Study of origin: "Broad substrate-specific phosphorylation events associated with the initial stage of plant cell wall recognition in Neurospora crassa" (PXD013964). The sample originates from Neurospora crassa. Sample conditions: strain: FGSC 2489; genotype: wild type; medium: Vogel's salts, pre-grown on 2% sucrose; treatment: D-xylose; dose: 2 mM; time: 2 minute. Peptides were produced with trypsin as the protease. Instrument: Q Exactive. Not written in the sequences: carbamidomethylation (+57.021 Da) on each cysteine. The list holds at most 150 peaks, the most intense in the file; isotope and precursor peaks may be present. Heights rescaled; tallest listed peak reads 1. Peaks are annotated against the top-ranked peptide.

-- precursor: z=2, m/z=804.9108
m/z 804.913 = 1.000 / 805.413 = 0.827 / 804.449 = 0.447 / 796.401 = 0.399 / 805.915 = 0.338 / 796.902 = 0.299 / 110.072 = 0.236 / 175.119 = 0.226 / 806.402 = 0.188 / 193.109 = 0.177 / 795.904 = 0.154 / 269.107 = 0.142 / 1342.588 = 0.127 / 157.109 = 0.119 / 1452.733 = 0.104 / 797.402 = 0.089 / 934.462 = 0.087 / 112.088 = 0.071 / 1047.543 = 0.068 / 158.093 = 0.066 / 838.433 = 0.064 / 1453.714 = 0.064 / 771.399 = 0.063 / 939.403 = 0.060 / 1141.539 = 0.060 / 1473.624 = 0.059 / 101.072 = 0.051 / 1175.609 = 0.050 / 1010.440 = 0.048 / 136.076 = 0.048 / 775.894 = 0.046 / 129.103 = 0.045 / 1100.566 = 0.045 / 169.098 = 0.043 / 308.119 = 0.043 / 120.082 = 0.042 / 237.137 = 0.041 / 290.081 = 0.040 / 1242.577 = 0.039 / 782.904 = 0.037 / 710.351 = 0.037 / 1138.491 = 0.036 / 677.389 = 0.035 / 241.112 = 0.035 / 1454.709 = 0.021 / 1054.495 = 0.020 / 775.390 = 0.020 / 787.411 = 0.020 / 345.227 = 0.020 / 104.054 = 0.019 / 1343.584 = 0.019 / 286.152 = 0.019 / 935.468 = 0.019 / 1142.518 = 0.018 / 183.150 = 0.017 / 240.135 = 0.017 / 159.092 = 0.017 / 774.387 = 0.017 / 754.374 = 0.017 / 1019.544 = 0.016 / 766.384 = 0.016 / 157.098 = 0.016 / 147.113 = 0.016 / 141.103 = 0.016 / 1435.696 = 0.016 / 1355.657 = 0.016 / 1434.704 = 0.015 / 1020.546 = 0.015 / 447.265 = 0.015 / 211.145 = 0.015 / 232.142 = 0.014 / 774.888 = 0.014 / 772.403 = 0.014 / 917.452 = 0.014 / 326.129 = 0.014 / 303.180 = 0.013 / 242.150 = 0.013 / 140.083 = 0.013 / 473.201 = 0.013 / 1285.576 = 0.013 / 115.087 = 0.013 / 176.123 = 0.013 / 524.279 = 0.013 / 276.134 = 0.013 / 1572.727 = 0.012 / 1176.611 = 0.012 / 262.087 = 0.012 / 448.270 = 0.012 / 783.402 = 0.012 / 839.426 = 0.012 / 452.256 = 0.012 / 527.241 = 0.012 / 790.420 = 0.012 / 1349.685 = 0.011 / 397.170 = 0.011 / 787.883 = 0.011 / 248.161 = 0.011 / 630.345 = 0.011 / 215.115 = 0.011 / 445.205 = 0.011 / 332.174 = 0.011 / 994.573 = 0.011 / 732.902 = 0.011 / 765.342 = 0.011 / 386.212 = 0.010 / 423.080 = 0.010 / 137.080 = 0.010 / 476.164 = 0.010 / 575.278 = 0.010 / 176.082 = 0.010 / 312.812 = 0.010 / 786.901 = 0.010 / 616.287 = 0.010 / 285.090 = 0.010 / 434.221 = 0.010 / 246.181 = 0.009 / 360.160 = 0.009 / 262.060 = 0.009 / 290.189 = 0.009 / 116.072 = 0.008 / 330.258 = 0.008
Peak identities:
y1: 175.119
y2: 232.142
y3: 303.180
y4: 434.221
y7: 838.433
y9: 1054.495
y10: 1141.539
y11: 1242.577
y12: 1355.657
y13: 1452.733
b7: 771.399
b8: 934.462
b9: 1047.543
b9++: 524.279
b10: 1175.609
b13: 1434.704
y1-H2O: 157.109
y1-NH3: 158.093
y2-NH3: 215.115
y3-NH3: 286.152
y13-NH3: 1435.696
b2-NH3: 237.137
b7-NH3: 754.374
b8-NH3: 917.452
p-H2O++: 795.904
p-NH3++: 796.401
p++: 804.913
int. PL-CO: 183.150
int. PL: 211.145
int. IQ: 242.150
immonium Q: 101.072
immonium M: 104.054
immonium R-NH3: 112.088
immonium Y: 136.076
immonium Y isotope: 137.080
y1 isotope: 176.123
b7 isotope: 772.403
p-NH3++ isotope: 796.902
p-NH3++ 2nd isotope: 797.402
p++ isotope: 805.413
p++ 2nd isotope: 805.915
b8 isotope: 935.468
b10 isotope: 1176.611
Candidates: {"RPLTSSEYIQMAGR": "firm"}
Calculated mass: 1607.8090 Da | Precursor error: -1.2 ppm | Matched intensity: 62% | Backbone bonds with an ion: 12 of 13 | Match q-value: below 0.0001 | Taxon: Neurospora crassa | Precursor neutral mass: 1607.807 Da